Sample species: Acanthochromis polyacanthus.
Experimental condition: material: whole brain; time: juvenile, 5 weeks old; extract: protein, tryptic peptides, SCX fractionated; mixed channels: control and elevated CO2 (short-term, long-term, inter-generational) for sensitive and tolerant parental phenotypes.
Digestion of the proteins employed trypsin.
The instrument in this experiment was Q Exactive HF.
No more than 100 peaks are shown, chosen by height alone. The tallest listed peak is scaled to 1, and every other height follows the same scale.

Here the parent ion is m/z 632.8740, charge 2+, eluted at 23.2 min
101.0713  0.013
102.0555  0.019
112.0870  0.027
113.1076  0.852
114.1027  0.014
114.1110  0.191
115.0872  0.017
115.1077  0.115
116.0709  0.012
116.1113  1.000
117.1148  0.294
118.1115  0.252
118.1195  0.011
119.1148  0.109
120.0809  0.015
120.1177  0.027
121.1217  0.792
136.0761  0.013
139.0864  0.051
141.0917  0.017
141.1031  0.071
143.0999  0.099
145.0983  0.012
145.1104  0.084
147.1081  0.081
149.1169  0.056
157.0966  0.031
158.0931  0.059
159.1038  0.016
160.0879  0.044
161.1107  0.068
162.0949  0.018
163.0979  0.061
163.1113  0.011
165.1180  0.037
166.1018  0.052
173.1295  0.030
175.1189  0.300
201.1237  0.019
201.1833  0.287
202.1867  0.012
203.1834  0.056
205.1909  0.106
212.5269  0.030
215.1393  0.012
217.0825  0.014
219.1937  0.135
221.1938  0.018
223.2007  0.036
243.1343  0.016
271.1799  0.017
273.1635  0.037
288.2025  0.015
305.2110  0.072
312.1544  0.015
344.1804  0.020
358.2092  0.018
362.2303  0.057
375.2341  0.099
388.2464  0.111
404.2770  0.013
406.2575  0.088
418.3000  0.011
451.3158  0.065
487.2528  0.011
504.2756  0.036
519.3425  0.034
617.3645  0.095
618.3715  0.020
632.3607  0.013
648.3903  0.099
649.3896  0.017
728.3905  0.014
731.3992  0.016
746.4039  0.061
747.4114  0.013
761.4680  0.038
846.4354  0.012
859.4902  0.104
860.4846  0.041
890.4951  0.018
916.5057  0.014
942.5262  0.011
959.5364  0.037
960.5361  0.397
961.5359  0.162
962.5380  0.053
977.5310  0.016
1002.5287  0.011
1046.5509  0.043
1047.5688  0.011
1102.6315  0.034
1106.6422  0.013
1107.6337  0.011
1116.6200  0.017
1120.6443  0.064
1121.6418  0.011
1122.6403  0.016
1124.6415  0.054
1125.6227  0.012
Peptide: [+304.2054]-TIEIESLR (0.99)
Modifications: an iTRAQ 8-plex tag on the N-terminus
Mass error: -0.5 ppm
Share of listed intensity explained: 62%
From protein: Internexin neuronal intermediate filament protein, alpha b (A0A3Q1F529)
Position in protein: 317-324
Taxon: Acanthochromis polyacanthus
Precursor neutral mass: 1263.733 Da
Labelled peaks: E immonium (102.0555); R-NH3 immonium (112.0870); reporter (113.1076); reporter (114.1027); reporter (114.1110); reporter (115.1077); reporter (116.1113); reporter (117.1148); reporter (118.1115); reporter (118.1195); reporter (119.1148); reporter (120.1177); reporter (121.1217); y1-NH3+ (158.0931); y1+ (175.1189); y2-NH3+ (271.1799); y2+ (288.2025); cleaved tag (305.2110); y3-NH3+ (358.2092); y3+ (375.2341); b1+ (406.2575); y4-NH3+ (487.2528); y4+ (504.2756); b2+ (519.3425); y5+ (617.3645); y5+ isotope (618.3715); b3+ (648.3903); b3+ isotope (649.3896); y6-H2O+ (728.3905); y6+ (746.4039); y6+ isotope (747.4114); b4+ (761.4680); y7+ (859.4902); b6-H2O+ (959.5364); b6+ (977.5310)